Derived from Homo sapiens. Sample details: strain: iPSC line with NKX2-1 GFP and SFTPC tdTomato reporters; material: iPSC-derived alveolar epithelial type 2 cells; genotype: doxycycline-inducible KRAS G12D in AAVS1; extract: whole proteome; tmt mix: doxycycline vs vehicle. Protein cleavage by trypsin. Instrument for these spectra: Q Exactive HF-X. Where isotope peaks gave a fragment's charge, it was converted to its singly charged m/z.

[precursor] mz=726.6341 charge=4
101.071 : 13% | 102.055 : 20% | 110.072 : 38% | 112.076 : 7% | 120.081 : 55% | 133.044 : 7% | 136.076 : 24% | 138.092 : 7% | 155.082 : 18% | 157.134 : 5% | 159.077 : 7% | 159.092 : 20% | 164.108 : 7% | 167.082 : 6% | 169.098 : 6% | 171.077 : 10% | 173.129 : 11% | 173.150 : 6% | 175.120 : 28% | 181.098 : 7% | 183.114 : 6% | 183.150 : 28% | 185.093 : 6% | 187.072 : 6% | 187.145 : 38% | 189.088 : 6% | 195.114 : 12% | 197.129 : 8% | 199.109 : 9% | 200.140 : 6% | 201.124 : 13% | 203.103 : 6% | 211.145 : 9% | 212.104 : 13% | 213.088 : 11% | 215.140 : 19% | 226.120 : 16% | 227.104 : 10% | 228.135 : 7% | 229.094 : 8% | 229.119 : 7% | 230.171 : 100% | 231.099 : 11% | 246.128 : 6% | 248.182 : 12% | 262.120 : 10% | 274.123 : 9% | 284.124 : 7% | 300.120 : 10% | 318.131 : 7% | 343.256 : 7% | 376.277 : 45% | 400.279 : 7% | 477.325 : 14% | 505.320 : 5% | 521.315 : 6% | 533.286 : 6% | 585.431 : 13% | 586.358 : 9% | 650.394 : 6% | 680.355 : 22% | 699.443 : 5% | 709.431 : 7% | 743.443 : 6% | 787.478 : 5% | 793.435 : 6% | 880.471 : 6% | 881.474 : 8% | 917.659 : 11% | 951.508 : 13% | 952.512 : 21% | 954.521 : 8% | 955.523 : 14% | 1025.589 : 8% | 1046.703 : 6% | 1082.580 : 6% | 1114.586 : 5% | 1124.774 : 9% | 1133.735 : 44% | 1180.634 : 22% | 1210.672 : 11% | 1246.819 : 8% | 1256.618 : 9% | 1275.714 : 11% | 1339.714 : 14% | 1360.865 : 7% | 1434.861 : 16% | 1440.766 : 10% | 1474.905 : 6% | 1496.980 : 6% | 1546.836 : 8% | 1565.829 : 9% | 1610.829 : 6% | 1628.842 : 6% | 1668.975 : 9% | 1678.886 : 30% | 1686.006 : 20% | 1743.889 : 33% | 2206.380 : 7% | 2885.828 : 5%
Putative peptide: (tmt)-M(ox)YQK(tmt)GQETSTNPIASIFAWTR
Posterior probability: 99%
Mods: a TMT 6/10/11-plex tag on the N-terminus, oxidation on M1 and a TMT 6/10/11-plex tag on K4 | Monoisotopic mass: 2902.5053 Da | Intensity explained: 32% | Bond coverage: 11 of 20 | Protein's organism: Homo sapiens | Neutral mass: 2902.507 Da
Marked peaks: Imm-Q (101.071); Imm-E (102.055); Imm-F (120.081); Imm-Y (136.076); Imm-W (159.092); y1 (175.120); cleaved tag (230.171); y4 (533.286); y5 (680.355); y6 (793.435); y7 (880.471); y8 (951.508); b4 (1025.589); b6 (1210.672); b7-CH4SO (1275.714); b7 (1339.714); b8 (1440.766); b10-H2O (1610.829); b10 (1628.842); b11-CH4SO (1678.886)